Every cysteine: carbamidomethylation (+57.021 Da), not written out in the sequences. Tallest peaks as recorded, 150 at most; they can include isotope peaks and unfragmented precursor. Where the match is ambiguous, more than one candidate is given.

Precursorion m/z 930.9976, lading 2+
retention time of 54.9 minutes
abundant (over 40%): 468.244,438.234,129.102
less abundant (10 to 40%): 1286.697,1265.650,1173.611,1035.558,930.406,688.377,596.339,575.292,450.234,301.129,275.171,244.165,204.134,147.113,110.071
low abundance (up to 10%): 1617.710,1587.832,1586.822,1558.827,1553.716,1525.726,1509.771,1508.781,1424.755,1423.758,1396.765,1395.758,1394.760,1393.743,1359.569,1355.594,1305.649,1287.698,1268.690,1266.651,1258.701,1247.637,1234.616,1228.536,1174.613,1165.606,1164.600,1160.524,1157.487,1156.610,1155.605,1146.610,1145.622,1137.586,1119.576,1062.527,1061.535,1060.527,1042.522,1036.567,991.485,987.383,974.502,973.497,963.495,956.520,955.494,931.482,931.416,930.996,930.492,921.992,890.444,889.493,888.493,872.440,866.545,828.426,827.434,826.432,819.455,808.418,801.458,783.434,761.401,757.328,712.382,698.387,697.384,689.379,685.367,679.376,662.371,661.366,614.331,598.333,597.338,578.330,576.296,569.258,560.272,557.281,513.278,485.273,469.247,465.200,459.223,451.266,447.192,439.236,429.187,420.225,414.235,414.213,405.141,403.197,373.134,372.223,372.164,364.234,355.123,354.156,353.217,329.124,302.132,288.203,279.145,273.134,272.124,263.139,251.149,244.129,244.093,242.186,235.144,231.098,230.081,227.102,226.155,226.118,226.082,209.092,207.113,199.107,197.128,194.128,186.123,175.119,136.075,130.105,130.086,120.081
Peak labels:
- imm. H, 110.071
- imm. F, 120.081
- y1-H2O, 129.102
- y1-NH3, 130.086
- y1-H2O iso1, 130.105
- imm. Y, 136.075
- y1, 147.113
- y2-H2O, 186.123
- a2, 197.128
- y2, 204.134
- b2-H2O, 207.113
- int TE, 231.098
- int LK, 242.186
- int KD, 244.129
- int IH, 251.149
- int HY-CO, 273.134
- y3, 275.171
- int HY, 301.129
- int HY iso1, 302.132
- b3, 353.217
- int IIH, 364.234
- int HYA, 372.164
- int KDK, 372.223
- int IHY, 414.213
- y4-H2O, 420.225
- int HYAG, 429.187
- y4, 438.234
- y4 iso1, 439.236
- b4-H2O, 450.234
- int SIIH, 451.266
- int TEFS, 465.200
- b4, 468.244
- b4 iso1, 469.247
- y5, 575.292
- y5 iso1, 576.296
- b5-H2O, 578.330
- b5, 596.339
- b5 iso1, 597.338
- b6-H2O, 679.376
- y6, 688.377
- y6 iso1, 689.379
- b6, 697.384
- b6 iso1, 698.387
- b12++, 712.382
- y7, 801.458
- b7-H2O, 808.418
- b7, 826.432
- b7 iso1, 827.434
- y8, 888.493
- y8 iso1, 889.493
- prec-H2O++, 921.992
- prec++, 930.996
- b8-H2O, 955.494
- b8, 973.497
- b8 iso1, 974.502
- y9, 1035.558
- y9 iso1, 1036.567
- b9-H2O, 1042.522
- b9, 1060.527
- b9 iso1, 1061.535
- a10, 1145.622
- b10-H2O, 1155.605
- b10-H2O iso1, 1156.610
- y10, 1164.600
- y10 iso1, 1165.606
- b10, 1173.611
- b10 iso1, 1174.613
- y11-H2O, 1247.637
- a11, 1258.701
- y11, 1265.650
- y11 iso1, 1266.651
- b11-H2O, 1268.690
- b11, 1286.697
- b11 iso1, 1287.698
- y12, 1393.743
- a12, 1395.758
- a12 iso1, 1396.765
- b12, 1423.758
- b12 iso1, 1424.755
- y13, 1508.781
- a13, 1558.827
- b13, 1586.822
- b13 iso1, 1587.832
Assignment: [Gln->pyro-Glu]-QLKDKTEFSIIHYAGK [very strong]
PTMs: cyclisation to pyroglutamate on the N-terminus | Chemical formula: C86H133N21O25 | Calculated mass: 1859.9781 Da | Error: +1.3 ppm | Bonds covered: 13 of 15 | Source protein: Myosin-11 (MYH11, P35749) | Position in protein: 568-583 | Taxon: Homo sapiens | Measured neutral mass: 1859.981 Da

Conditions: This sample is of Homo sapiens origin. Recorded for this sample: clinical group: histologically normal; time: adult; material: rectum; extract: basic reversed-phase peptide fractionation; method: basic reversed-phase fractionation, LTQ Orbitrap Elite; fraction: 15. Digest: trypsin. MS2 fragmentation method: HCD.